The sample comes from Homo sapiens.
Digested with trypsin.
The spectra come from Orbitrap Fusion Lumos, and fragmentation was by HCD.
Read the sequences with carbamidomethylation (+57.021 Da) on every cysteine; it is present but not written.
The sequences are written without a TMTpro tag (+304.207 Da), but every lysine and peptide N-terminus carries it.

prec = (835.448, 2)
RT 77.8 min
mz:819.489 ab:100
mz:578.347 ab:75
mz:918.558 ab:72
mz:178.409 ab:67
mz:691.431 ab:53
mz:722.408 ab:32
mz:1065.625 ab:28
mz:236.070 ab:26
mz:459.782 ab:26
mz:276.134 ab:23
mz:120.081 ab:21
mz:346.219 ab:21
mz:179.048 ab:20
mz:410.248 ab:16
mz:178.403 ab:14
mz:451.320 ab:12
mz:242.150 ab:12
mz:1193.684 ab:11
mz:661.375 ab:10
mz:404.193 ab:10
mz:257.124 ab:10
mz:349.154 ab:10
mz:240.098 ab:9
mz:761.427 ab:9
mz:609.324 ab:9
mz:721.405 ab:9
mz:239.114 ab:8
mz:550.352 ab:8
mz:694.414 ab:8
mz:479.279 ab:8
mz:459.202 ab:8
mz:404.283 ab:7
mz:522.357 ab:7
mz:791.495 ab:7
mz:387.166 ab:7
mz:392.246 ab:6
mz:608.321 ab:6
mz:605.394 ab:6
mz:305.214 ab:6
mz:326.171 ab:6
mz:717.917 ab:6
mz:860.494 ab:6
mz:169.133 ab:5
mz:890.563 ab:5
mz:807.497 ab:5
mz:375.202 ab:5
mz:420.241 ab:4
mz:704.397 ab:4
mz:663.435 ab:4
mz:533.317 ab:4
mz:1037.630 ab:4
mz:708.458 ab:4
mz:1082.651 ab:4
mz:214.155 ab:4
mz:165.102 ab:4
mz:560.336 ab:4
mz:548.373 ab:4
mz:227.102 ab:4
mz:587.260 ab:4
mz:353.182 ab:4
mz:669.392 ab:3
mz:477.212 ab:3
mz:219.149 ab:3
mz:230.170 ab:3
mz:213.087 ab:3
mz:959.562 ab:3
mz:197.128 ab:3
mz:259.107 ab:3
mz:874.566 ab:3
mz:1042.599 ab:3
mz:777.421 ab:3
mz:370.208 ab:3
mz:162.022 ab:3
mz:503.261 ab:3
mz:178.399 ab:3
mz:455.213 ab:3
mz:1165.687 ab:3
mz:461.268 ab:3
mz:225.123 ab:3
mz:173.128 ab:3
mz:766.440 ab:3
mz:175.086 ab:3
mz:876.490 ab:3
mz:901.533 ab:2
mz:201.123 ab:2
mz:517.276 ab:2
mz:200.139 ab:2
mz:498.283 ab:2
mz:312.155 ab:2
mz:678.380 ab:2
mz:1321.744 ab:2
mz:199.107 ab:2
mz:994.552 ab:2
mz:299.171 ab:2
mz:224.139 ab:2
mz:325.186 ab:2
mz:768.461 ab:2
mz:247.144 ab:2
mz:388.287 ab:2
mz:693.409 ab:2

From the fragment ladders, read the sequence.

Precursor m/z 835.448, charge 2+, neutral mass 1668.881 Da.

y ladder from the C-terminus, baseline water + proton = 19.018:
y1 179.048: +160.030 = C(+57.02)
y2 236.070: +57.022 = G
y3 349.154: +113.084 = L/I
y4 477.212: +128.058 = Q
Taking the last y ion from MH+ leaves 1192.68 = a gap that this step does not resolve

b series read N-terminus first; origin at a proton (1.007):
b1 392.246: +391.239 = S with the terminal +304.21
b2 479.279: +87.033 = S
b3 578.347: +99.068 = V
b4 691.431: +113.084 = L/I
b5 819.489: +128.058 = Q
b6 918.558: +99.069 = V
b7 1065.625: +147.067 = F
b8 1193.684: +128.059 = Q
b9 1321.744: +128.060 = Q
Between the last b ion and the whole peptide (MH+ - H2O): 330.13 = a gap that this step does not resolve

SSVIQVFQQLGC is the matched peptide, and its calculated mass is 1668.883 Da. The mass differences alone cannot distinguish L from I.

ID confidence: firm, 99%
Ions assigned:
120.081  imm(F)
179.048  y1
214.155  internal-IQ-CO
219.149  internal-VF-CO
236.070  y2
242.150  internal-IQ
247.144  internal-VF
257.124  internal-QQ
276.134  internal-FQ
299.171  internal-QLG
305.214  tag ion
349.154  y3
370.208  internal-QQL
375.202  internal-QVF
392.246  b1
404.193  internal-FQQ
459.202  y4-H2O
461.268  b2-H2O
477.212  y4
479.279  b2
503.261  internal-QVFQ
517.276  internal-FQQL
550.352  a3
560.336  b3-H2O
578.347  b3
663.435  a4
691.431  b4
791.495  a5
819.489  b5
890.563  a6
901.533  b6-NH3
918.558  b6
1037.630  a7
1065.625  b7
1165.687  a8
1193.684  b8
1321.744  b9